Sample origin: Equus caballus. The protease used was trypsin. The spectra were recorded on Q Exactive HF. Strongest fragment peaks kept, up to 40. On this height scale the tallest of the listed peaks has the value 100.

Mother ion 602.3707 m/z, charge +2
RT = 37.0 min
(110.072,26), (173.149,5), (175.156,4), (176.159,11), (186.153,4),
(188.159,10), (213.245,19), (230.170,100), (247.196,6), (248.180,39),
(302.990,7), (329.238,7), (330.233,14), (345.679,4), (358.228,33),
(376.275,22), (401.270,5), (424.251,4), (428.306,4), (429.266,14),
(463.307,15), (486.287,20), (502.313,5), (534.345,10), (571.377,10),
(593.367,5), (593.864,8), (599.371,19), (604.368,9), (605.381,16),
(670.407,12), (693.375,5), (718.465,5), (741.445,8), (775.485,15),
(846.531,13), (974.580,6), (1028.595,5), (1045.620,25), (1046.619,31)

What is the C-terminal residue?
The residue is lysine (K).

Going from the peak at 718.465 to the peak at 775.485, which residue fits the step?
The difference is 57.020, which corresponds to glycine (G), residue mass 57.021.

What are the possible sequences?
  [+229.1629]-QAGLAASK[+229.1629]: 99%

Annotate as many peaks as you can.
376.28 = y1 | 463.31 = y2 | 534.35 = y3 | 605.38 = y4 | 718.47 = y5 | 775.49 = y6 | 846.53 = y7 | 358.23 = b1 | 429.27 = b2 | 486.29 = b3 | 599.37 = b4 | 670.41 = b5 | 741.45 = b6 | 330.23 = a1 | 401.27 = a2 | 571.38 = a4 | 593.37 = parent-H2O(2+) | 593.86 = parent-NH3(2+) | 230.17 = whole tag

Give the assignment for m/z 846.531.
That peak, m/z 846.531, is y7: the last 7 residues (AGLAASK), charge 1+.

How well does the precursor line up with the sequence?
Error in ppm: -10.0 (calculated m/z 602.3767).

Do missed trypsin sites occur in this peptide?
The peptide contains none.

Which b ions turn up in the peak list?
b1, b2, b3, b4, b5 and b6.